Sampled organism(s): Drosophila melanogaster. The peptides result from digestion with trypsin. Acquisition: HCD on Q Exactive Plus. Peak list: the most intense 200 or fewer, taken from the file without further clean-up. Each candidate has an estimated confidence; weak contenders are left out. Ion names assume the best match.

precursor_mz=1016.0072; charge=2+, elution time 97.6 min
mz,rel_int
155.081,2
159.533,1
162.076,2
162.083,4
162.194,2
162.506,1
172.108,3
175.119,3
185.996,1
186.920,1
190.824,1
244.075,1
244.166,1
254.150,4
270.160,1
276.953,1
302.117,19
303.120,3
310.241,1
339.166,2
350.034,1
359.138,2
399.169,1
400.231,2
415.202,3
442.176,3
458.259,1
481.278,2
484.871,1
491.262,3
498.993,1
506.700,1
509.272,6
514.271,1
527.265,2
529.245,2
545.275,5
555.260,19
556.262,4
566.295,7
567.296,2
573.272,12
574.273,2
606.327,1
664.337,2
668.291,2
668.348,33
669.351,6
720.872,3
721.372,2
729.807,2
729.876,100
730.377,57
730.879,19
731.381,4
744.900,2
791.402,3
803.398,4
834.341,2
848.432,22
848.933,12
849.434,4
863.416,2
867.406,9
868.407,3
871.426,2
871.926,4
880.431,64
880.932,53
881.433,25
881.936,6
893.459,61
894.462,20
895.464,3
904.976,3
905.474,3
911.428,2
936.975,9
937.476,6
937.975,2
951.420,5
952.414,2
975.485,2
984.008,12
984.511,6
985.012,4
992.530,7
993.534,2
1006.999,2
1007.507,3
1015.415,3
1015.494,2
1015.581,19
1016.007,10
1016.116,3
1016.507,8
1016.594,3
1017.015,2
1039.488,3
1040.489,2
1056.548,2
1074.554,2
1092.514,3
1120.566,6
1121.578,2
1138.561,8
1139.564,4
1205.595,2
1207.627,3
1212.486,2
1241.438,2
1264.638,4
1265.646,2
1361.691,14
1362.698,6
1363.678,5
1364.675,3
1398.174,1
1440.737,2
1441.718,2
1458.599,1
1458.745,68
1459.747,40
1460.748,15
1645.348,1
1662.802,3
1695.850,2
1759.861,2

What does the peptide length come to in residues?
Its length is 21 residues.

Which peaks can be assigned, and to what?
729.876 y(15) 2+, 1458.745 y(15), 880.431 y(18) 2+, 893.459 y(9), 730.377 y(15) 2+ M+1, 880.932 y(18) 2+ M+1, 1459.747 y(15) M+1, 668.348 y(7), 881.433 y(18) 2+ M+2, 848.432 y(18)-CH4SO 2+, 894.462 y(9) M+1, 555.260 b(6)-H2O, 302.117 PGM[Oxidation] internal, 730.879 y(15) 2+ M+2, 1460.748 y(15) M+2, 1361.691 y(14), 848.933 y(18)-CH4SO 2+ M+1, 984.008 precursor-CH4SO 2+, 573.272 b(6), 1016.007 precursor 2+, 936.975 y(19) 2+, 1016.507 precursor 2+ M+1, 1138.561 b(12), 566.295 PPGSQV internal, 992.530 y(10), 509.272 b(6)-CH4SO, 937.476 y(19) 2+ M+1, 984.511 precursor-CH4SO 2+ M+1, 1362.698 y(14) M+1, 881.936 y(18) 2+ M+3, 669.351 y(7) M+1, 1363.678 b(14), 545.275 a(6), 556.262 b(6)-H2O M+1, 871.926 y(18)-NH3 2+, 1264.638 y(13), 254.150 b(3)-H2O, 985.012 precursor-CH4SO 2+ M+2, 849.434 y(18)-CH4SO 2+ M+2, 1139.564 b(12) M+1, 803.398 y(16) 2+, 731.381 y(15) 2+ M+3, 904.976 y(19)-CH4SO 2+, 1007.507 precursor-H2O 2+ M+1, 895.464 y(9) M+2, 415.202 LPGM[Oxidation] internal, 1207.627 y(12), 175.119 y(1), 1364.675 b(14) M+1, 905.474 y(19)-CH4SO 2+ M+1, 303.120 PGM[Oxidation] internal M+1, 720.872 y(15)-H2O 2+, 1662.802 y(17), 1039.488 b(11), 1440.737 y(15)-H2O, 937.975 y(19) 2+ M+2, 871.426 y(18)-H2O 2+, 155.081 PG internal, 721.372 y(15)-H2O 2+ M+1, 1265.646 y(13) M+1, 1759.861 y(18), 1074.554 b(12)-CH4SO, 574.273 b(6) M+1, 1006.999 precursor-H2O 2+, 1441.718 y(15)-NH3, 993.534 y(10) M+1, 1017.015 precursor 2+ M+2, 975.485 b(11)-CH4SO, 400.231 y(3), 1695.850 y(18)-CH4SO, 911.428 b(10), 1040.489 b(11) M+1, 567.296 PPGSQV internal M+1, 339.166 PPGS internal, 606.327 b(7)-CH4SO, 514.271 y(5), 399.169 PGM[Oxidation]P internal, 244.166 a(3)

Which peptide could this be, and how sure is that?
  GTLPGM[Oxidation]PPGSQVPQPGGGPQR (confidence 0.99)

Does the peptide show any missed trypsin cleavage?
Count: 0.

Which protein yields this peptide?
ATP-dependent helicase brm (brm, P25439), residues 358 to 378.